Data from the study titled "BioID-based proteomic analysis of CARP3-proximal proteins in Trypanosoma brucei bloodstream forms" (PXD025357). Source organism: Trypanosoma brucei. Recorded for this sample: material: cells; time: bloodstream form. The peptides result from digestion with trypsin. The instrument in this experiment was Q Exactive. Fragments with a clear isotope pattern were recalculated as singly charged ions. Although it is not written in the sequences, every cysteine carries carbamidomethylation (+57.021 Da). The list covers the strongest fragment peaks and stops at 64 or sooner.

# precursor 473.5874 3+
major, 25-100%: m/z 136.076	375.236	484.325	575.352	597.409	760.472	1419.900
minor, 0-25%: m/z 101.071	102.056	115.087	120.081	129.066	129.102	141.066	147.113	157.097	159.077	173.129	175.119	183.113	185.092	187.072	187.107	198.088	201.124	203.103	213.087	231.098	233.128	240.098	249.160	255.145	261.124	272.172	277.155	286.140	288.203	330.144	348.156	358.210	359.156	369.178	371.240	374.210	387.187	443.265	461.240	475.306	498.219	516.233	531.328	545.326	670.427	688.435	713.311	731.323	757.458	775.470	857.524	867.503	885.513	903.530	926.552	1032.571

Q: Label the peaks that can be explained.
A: 101.071 imm(Q); 102.056 imm(E); 159.077 a2; 175.119 y1; 187.072 b2; 286.140 b3; 288.203 y2; 358.210 y3-NH3; 359.156 internal-TEQ; 369.178 b4-H2O; 375.236 y3; 387.187 b4; 443.265 y8-H2O++; 498.219 b5-H2O; 516.233 b5; 575.352 y5; 670.427 y6-H2O; 688.435 y6; 713.311 b7-H2O; 731.323 b7; 757.458 y7-H2O; 775.470 y7; 885.513 y8-H2O; 903.530 y8; 1032.571 y9

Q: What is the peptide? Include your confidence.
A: ADVTEQSLTVSIR, 0.99

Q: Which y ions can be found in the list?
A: y1, y2, y3, y5, y6, y7, y8 and y9.

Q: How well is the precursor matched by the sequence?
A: The m/z should be 473.5877 in theory, so the error is -0.6 ppm.

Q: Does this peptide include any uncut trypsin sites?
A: No missed cleavages.